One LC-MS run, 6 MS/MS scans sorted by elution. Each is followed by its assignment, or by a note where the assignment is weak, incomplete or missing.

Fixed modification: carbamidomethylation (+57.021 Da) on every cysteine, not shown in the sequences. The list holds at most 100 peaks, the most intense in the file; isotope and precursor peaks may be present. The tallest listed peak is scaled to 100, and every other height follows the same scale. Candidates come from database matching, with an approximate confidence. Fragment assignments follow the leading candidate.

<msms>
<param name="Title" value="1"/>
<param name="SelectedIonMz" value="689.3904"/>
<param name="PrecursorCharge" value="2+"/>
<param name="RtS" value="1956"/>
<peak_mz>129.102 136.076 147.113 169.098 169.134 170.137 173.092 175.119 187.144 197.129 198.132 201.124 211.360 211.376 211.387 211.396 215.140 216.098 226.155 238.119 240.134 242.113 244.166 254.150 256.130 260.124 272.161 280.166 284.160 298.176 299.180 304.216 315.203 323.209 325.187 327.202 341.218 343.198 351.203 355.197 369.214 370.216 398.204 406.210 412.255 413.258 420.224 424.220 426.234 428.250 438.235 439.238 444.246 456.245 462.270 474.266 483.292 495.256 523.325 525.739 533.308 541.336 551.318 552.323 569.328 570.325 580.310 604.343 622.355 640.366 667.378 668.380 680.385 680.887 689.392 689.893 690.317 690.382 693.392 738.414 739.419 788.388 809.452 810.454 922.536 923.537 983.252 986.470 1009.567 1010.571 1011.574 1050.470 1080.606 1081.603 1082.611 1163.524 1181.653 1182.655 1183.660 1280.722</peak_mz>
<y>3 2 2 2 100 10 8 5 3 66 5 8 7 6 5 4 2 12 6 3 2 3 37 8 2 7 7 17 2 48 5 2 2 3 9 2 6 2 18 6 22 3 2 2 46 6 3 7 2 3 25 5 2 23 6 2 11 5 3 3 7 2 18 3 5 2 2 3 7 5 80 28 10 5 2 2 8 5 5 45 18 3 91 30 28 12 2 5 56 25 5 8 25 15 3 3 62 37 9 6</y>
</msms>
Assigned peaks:
147.113  y1
244.166  y2
315.203  y3
412.255  y4
483.292  y5
667.378  y7
738.414  y8
809.452  y9
922.536  y10
1009.567  y11
1080.606  y12
1181.653  y13
1280.722  y14
197.129  b2
298.176  b3
369.214  b4
456.245  b5
569.328  b6
640.366  b7
129.102  y1-H2O
226.155  y2-H2O
325.187  y7-H2O++
280.166  b3-H2O
351.203  b4-H2O
438.235  b5-H2O
551.318  b6-H2O
622.355  b7-H2O
693.392  b8-H2O
169.134  a2
341.218  a4
428.250  a5
541.336  a6
680.385  precursor-H2O++
689.392  precursor++
169.098  int AP
173.092  int TA
201.124  int VT
238.119  int APS-H2O
240.134  int AAP
242.113  int TAS-H2O
254.150  int VTA-H2O
256.130  int APS
260.124  int TAS
272.161  int VTA
343.198  int ASIA
424.220  int PSAPA
170.137  a2 iso1
198.132  b2 iso1
299.180  b3 iso1
370.216  b4 iso1
413.258  y4 iso1
439.238  b5-H2O iso1
552.323  b6-H2O iso1
668.380  y7 iso1
680.887  precursor-H2O++ iso1
689.893  precursor++ iso1
739.419  y8 iso1
810.454  y9 iso1
923.537  y10 iso1
1010.571  y11 iso1
1011.574  y11 iso2
1081.603  y12 iso1
1082.611  y12 iso2
1182.655  y13 iso1
1183.660  y13 iso2
Putative peptide: PVTASIAAPSAPAPK - high
Mods: none; Monoisotopic mass: 1376.7664 Da; Bonds covered: 13 of 14

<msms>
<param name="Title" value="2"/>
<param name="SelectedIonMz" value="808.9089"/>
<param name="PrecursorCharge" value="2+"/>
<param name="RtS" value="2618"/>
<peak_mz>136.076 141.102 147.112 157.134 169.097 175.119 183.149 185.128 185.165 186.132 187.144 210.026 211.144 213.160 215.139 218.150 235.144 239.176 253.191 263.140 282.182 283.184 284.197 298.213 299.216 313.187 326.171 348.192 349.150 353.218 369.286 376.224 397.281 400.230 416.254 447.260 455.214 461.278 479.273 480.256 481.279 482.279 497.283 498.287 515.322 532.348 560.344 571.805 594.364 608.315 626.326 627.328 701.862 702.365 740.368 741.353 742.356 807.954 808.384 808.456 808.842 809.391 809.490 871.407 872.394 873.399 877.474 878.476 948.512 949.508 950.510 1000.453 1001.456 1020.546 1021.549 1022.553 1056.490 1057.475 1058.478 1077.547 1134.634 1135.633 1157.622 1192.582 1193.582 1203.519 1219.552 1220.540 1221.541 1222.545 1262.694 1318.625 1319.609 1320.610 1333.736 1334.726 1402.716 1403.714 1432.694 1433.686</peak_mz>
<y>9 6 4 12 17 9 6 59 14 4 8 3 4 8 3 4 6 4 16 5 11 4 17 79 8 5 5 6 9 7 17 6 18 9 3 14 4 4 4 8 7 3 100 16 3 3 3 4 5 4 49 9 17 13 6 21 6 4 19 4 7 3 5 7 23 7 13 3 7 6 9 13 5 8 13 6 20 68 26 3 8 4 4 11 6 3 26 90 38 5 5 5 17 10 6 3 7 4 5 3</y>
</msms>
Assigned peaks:
175.119  y1
400.230  y4
497.283  y5
626.326  y6
741.353  y7
872.394  y8
1000.453  y9
1057.475  y10
1220.540  y11
1319.609  y12
1432.694  y13
185.128  b2
298.213  b3
397.281  b4
560.344  b5
480.256  y5-NH3
608.315  y6-H2O
1203.519  y11-NH3
157.134  a2
369.286  a4
532.348  a5
185.165  int LV-CO
213.160  int LV
235.144  int VY-CO
263.140  int VY
284.197  int ALV
349.150  int YGQ
376.224  int LVY
447.260  int ALVY
136.076  imm Y
186.132  b2 iso1
299.216  b3 iso1
498.287  y5 iso1
627.328  y6 iso1
742.356  y7 iso1
873.399  y8 iso1
1001.456  y9 iso1
1058.478  y10 iso1
1221.541  y11 iso1
1222.545  y11 iso2
1320.610  y12 iso1
1433.686  y13 iso1
Putative peptide: IALVYGQMN(+0.98)EPPGAR - high
Mods: deamidation on N9; Monoisotopic mass: 1615.8028 Da; Bonds covered: 11 of 14

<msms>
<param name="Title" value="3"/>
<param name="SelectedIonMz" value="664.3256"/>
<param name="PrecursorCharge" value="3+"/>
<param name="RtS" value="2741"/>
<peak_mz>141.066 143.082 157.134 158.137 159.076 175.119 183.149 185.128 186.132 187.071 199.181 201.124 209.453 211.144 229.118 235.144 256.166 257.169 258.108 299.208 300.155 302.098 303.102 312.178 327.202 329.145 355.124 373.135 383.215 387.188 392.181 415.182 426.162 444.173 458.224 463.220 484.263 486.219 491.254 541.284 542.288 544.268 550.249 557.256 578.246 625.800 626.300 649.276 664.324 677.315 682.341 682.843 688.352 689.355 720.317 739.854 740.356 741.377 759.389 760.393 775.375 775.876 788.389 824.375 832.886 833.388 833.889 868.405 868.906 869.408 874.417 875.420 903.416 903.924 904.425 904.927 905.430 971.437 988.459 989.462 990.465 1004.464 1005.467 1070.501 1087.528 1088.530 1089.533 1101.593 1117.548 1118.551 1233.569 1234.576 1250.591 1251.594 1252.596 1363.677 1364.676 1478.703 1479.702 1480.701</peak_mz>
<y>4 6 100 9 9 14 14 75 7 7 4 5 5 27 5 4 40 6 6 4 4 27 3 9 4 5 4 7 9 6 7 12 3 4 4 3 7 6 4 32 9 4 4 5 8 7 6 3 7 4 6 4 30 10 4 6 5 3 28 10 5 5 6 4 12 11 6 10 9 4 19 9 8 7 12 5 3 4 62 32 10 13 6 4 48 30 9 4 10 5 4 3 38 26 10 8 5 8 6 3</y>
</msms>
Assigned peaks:
175.119  y1
312.178  y2
383.215  y3
484.263  y4
541.284  y5
688.352  y6
759.389  y7
874.417  y8
988.459  y9
1087.528  y10
544.268  y10++
1250.591  y11
625.800  y11++
1363.677  y12
682.341  y12++
1478.703  y13
739.854  y13++
775.375  y14++
832.886  y15++
868.405  y16++
185.128  b2
256.166  b3
327.202  b4
741.377  b8
1117.548  b11
971.437  y9-NH3
486.219  y9-NH3++
1070.501  y10-NH3
1233.569  y11-NH3
824.375  y15-NH3++
157.134  a2
299.208  a4
664.324  precursor+++
141.066  int GT-H2O
143.082  int AA
159.076  int GT
187.071  int AN(+0.98)
201.124  int DL-CO
229.118  int DL
258.108  int AAN(+0.98)
300.155  int ADL
302.098  int N(+0.98)AD
329.145  int VND
373.135  int AN(+0.98)AD
392.181  int DLY
415.182  int N(+0.98)ADL
463.220  int ADLY
158.137  a2 iso1
186.132  b2 iso1
257.169  b3 iso1
303.102  int N(+0.98)AD iso1
542.288  y5 iso1
626.300  y11++ iso1
682.843  y12++ iso1
689.355  y6 iso1
740.356  y13++ iso1
760.393  y7 iso1
775.876  y14++ iso1
833.388  y15++ iso1
833.889  y15++ iso2
868.906  y16++ iso1
869.408  y16++ iso2
875.420  y8 iso1
989.462  y9 iso1
990.465  y9 iso2
1088.530  y10 iso1
1089.533  y10 iso2
1118.551  b11 iso1
1234.576  y11-NH3 iso1
1251.594  y11 iso1
1252.596  y11 iso2
1364.676  y12 iso1
1479.702  y13 iso1
1480.701  y13 iso2
Putative peptide: ALAAN(+0.98)ADLYVNDAFGTAHR - high
Mods: deamidation on N5; Monoisotopic mass: 1989.9545 Da; Bonds covered: 17 of 18

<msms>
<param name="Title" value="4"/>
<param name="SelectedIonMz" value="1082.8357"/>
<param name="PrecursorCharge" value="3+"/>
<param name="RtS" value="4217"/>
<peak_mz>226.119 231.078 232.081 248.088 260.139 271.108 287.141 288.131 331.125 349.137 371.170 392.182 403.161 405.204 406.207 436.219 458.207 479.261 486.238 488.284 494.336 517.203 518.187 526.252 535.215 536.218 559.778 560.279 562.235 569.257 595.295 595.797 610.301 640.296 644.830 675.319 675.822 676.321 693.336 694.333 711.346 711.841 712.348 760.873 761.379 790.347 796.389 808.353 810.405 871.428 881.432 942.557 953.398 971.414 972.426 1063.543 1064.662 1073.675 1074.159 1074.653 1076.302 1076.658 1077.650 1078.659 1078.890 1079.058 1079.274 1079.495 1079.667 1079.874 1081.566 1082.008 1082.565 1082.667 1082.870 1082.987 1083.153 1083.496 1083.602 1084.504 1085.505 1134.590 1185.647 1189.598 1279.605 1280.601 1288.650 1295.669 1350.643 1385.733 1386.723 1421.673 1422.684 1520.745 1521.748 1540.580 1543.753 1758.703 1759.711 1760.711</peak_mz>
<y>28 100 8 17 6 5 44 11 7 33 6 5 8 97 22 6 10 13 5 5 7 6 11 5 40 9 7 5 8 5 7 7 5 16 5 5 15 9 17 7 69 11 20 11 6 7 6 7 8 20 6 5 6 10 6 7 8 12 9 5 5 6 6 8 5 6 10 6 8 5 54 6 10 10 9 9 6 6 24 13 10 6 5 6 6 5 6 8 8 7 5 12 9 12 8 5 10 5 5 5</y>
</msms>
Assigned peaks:
248.088  y2
349.137  y3
535.215  y4
458.207  b4
711.346  b7
1279.605  b13
1350.643  b14
1421.673  b15
1520.745  b16
331.125  y3-H2O
517.203  y4-H2O
518.187  y4-NH3
693.336  b7-H2O
403.161  int WTD
479.261  int PQPGV
569.257  int PAEEAA
536.218  y4 iso1
694.333  b7-H2O iso1
712.348  b7 iso1
1280.601  b13 iso1
1422.684  b15 iso1
1521.748  b16 iso1
Putative peptide: MTPQPGVPAEEAAAAVAAESSTGTWTTVWTDN - fairly high
Mods: none; Monoisotopic mass: 3245.4823 Da; Bonds covered: 9 of 31

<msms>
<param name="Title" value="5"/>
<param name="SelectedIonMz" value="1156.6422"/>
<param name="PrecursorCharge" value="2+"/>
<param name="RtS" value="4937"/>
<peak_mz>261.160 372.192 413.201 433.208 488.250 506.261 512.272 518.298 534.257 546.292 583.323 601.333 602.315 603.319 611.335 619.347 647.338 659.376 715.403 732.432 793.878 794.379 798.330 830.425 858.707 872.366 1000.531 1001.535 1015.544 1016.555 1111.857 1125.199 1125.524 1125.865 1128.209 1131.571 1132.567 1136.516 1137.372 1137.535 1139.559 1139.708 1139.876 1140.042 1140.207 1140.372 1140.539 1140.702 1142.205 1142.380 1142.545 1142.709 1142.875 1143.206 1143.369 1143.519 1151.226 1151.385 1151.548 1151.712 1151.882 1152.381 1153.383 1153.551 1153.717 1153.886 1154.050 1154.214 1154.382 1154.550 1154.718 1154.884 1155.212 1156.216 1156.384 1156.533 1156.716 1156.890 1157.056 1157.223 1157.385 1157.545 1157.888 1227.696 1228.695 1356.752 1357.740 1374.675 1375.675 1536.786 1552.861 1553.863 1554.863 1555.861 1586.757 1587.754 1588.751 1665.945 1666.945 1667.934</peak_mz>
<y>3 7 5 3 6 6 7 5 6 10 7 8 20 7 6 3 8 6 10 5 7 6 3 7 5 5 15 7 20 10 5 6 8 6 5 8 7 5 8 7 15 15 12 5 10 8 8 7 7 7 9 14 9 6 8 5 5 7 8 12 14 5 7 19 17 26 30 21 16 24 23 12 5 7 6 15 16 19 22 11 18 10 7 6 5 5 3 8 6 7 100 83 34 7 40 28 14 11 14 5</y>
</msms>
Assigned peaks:
1015.544  y9
1227.696  y11
1356.752  y12
1552.861  y14
1665.945  y15
534.257  b5
647.338  b6
506.261  a5
619.347  a6
1016.555  y9 iso1
1228.695  y11 iso1
1553.863  y14 iso1
1554.863  y14 iso2
1555.861  y14 iso3
1666.945  y15 iso1
1667.934  y15 iso2
Putative peptide: (+27.99)-LGSTFLLPVEVIPMALTPVMR - very low; else LGS(+27.99)TFLLPVEVIPMALTPVMR - very low

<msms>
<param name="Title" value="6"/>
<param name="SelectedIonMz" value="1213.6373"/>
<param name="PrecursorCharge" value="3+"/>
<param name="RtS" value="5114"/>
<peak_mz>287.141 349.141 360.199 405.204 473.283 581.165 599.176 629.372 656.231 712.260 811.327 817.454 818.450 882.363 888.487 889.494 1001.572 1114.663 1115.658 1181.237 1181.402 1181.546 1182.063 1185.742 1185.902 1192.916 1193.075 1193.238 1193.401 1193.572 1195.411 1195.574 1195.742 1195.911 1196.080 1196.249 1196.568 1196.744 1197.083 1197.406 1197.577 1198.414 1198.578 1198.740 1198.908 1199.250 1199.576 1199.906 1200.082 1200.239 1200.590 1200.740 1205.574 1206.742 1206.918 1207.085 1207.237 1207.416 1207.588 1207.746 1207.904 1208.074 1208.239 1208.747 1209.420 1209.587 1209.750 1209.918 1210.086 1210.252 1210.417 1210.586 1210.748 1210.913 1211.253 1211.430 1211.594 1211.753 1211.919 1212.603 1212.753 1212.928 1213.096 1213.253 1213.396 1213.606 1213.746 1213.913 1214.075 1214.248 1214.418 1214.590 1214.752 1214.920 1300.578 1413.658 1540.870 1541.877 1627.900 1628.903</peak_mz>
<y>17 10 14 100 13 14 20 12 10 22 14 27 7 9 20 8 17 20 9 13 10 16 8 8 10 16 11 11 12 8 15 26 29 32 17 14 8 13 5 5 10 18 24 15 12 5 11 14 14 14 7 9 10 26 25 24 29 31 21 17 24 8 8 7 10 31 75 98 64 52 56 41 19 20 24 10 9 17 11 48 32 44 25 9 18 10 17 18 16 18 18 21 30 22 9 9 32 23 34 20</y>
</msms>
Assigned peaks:
360.199  y3
473.283  y4
629.372  y6
817.454  y8
888.487  y9
1001.572  y10
1114.663  y11
1540.870  y15
1627.900  y16
1300.578  b12
1413.658  b13
656.231  b6-NH3
889.494  y9 iso1
1115.658  y11 iso1
1541.877  y15 iso1
1628.903  y16 iso1
Putative peptide: QGWDDAVESAQLLAQGLNISPESILLASTGVIGQR with an M+2 precursor - high
Mods: none; Monoisotopic mass: 3635.8795 Da; Bonds covered: 11 of 34

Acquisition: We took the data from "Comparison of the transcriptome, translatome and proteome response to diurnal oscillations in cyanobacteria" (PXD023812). Species of origin: Synechocystis sp. PCC 6803 substr. GT-I. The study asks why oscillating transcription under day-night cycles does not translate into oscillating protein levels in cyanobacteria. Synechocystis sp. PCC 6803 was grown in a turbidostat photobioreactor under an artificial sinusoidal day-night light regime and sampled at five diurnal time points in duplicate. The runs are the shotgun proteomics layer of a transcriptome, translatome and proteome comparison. Sample details: strain: PCC 6803 substrain GT-I; material: cells; medium: BG-11; setting: turbidostat photobioreactor, artificial day-night light regime, 7% CO2. Digested with trypsin. Which instrument and fragmentation? Q Exactive HF and HCD.